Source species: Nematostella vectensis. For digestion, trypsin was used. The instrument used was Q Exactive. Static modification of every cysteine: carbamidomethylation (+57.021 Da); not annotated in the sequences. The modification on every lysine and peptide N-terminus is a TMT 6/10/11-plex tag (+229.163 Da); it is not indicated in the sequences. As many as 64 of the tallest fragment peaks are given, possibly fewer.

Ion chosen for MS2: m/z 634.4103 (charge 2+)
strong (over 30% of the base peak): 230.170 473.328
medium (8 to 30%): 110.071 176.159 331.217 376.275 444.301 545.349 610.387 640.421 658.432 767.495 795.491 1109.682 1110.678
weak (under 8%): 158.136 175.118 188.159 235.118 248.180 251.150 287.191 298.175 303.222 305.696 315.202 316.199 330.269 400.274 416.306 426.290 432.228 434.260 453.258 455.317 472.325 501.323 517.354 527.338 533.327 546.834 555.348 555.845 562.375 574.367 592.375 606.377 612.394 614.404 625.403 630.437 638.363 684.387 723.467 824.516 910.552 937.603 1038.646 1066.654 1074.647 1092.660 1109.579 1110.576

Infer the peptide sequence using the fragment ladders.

The precursor ion at m/z 634.4103 carries charge 2+, so its neutral mass is 1266.806 Da.

In the y series, reading runs from the C-terminus and begins at water plus a proton (19.018):
y1 376.275: +357.257 = K(+229.16)
y2 473.328: +97.053 = P
y3 610.387: +137.059 = H
y4 723.467: +113.080 = L/I
y5 824.516: +101.049 = T
y6 937.603: +113.087 = L/I
Delta mass, final y ion to intact peptide (MH+): 330.21 = T with the terminal +229.16

In the b series, reading runs from the N-terminus and begins at a proton (1.007):
b1 331.217: +330.210 = T with the terminal +229.16
b2 444.301: +113.084 = L/I
b3 545.349: +101.048 = T
b4 658.432: +113.083 = L/I
b5 795.491: +137.059 = H
Taking water and the last b ion from MH+ leaves 454.31 = a gap, perhaps K(+229.16) + P

For the matched peptide, TLTLHPK, the calculated mass is 1266.807 Da. The steps do not tell L from I, so the letters chosen there are not shown by the ladders.

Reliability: confident, 99%
Identified fragments: 110.071 is H immonium; 230.170 is tag ion; 235.118 is int. HP; 251.150 is int. LH; 303.222 is a1+; 331.217 is b1+; 376.275 is y1+; 416.306 is a2+; 426.290 is b2-H2O+; 444.301 is b2+; 455.317 is y2-H2O+; 473.328 is y2+; 517.354 is a3+; 527.338 is b3-H2O+; 545.349 is b3+; 592.375 is y3-H2O+; 610.387 is y3+; 625.403 is precursor-H2O++; 630.437 is a4+; 640.421 is b4-H2O+; 658.432 is b4+; 723.467 is y4+; 767.495 is a5+; 795.491 is b5+; 824.516 is y5+; 937.603 is y6+